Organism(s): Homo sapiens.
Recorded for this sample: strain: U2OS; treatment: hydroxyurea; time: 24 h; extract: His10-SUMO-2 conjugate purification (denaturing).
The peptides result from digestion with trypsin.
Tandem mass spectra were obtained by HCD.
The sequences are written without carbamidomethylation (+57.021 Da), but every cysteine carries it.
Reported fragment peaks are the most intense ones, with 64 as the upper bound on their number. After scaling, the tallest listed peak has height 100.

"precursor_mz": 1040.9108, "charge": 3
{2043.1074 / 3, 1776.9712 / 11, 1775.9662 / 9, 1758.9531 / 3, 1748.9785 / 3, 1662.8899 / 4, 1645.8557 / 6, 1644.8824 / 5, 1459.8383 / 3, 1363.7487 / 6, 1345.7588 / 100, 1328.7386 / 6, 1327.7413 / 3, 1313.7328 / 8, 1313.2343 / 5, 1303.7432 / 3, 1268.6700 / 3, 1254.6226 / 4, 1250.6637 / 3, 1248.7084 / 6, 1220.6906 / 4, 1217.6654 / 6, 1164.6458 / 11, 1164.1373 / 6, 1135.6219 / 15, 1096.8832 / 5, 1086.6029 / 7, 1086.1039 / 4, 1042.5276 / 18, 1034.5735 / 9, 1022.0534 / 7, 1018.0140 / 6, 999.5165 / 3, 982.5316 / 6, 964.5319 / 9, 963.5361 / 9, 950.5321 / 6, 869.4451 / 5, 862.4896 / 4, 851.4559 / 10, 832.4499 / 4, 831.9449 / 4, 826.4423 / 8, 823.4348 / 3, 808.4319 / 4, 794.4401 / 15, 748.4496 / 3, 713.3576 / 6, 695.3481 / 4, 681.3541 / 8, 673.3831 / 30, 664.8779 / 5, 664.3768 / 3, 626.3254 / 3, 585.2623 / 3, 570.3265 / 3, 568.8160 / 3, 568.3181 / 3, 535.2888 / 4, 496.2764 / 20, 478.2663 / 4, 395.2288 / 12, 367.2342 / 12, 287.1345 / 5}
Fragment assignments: 748.45 = y6, 862.49 = y7, 963.54 = y8, 1034.57 = y9, 1135.62 = y10, 568.32 = y10++, 1248.71 = y11, 1345.76 = y12, 673.38 = y12++, 2043.11 = y19, 1022.05 = y19++, 1086.10 = y20++, 1164.14 = y22++, 1220.69 = y23++, 1313.23 = y25++, 1363.75 = y26++, 395.23 = b4, 496.28 = b5, 681.35 = b7, 794.44 = b8, 851.46 = b9, 950.53 = b10, 1303.74 = b13, 1662.89 = b17, 831.94 = b17++, 1775.97 = b18, 1327.74 = y12-H2O, 1328.74 = y12-NH3, 664.38 = y12-H2O++, 478.27 = b5-H2O, 535.29 = b6-H2O, 1644.88 = b17-H2O, 1645.86 = b17-NH3, 823.43 = b17-NH3++, 1758.95 = b18-NH3, 367.23 = a4, 287.13 = int TGQ, 585.26 = int PQTGNS, 568.82 = y10++ iso1, 664.88 = y12-H2O++ iso1, 832.45 = b17++ iso1, 964.53 = y8 iso1, 1086.60 = y20++ iso1, 1164.65 = y22++ iso1, 1313.73 = y25++ iso1, 1776.97 = b18 iso1
Call: [Gln->pyro-Glu]-QVAITGQLGVKPQTGNSIPLTATNFRIQGK, 0.99
Theoretical neutral mass: 3119.7091 Da
Mass error: +0.5 ppm
Explained intensity: 82%
Species: Homo sapiens
Observed mass: 3119.711 Da
Order not fixed by the main ion series: Q1-I4, G6-Q7, P12-Q13, T14-S17, F25-K30